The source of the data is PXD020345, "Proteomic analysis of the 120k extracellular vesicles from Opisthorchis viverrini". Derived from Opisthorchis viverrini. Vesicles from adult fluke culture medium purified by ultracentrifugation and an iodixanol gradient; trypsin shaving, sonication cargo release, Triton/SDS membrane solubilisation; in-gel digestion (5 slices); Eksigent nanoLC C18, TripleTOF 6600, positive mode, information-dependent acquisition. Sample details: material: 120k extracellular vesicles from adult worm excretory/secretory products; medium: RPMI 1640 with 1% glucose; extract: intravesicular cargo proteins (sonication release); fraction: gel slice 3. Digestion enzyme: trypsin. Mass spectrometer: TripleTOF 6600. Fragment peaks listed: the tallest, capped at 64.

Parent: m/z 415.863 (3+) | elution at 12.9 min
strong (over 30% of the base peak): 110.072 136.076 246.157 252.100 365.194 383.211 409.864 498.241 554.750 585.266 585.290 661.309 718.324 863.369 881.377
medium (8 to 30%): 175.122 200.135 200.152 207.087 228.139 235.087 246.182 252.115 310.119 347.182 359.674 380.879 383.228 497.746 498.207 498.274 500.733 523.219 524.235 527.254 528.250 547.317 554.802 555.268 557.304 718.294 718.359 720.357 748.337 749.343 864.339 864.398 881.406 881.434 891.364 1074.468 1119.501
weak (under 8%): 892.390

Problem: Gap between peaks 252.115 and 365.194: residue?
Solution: Gap: 113.079 | Match: leucine or isoleucine (L/I) | Residue mass: 113.084

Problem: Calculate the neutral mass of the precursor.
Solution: 1244.567 Da, obtained as 3 × (m/z − 1.00728).

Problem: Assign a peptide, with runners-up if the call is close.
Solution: HNLYGYDHAR (0.99)

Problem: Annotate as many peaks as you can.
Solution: 110.072: immonium H, 136.076: immonium Y, 175.122: y(1), 228.139: int NL, 235.087: b(2)-NH3, 246.157: y(2), 252.115: b(2), 347.182: b(3)-H2O, 359.674: y(6)^2, 365.194: b(3), 383.211: y(3), 409.864: precursor-H2O^3, 497.746: y(8)^2, 498.241: y(4), 500.733: b(8)^2, 528.250: b(4), 554.750: y(9)^2, 585.266: b(5), 661.309: y(5), 718.324: y(6), 720.357: a(6), 748.337: b(6), 863.369: b(7), 864.339: y(7)-NH3, 881.377: y(7)

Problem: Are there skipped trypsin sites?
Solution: None were missed.

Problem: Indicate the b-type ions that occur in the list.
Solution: b2, b3, b4, b5, b6, b7 and b8.

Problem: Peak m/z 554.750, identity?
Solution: m/z 554.750 represents y(9)^2, namely the last 9 residues (NLYGYDHAR), charge 2+.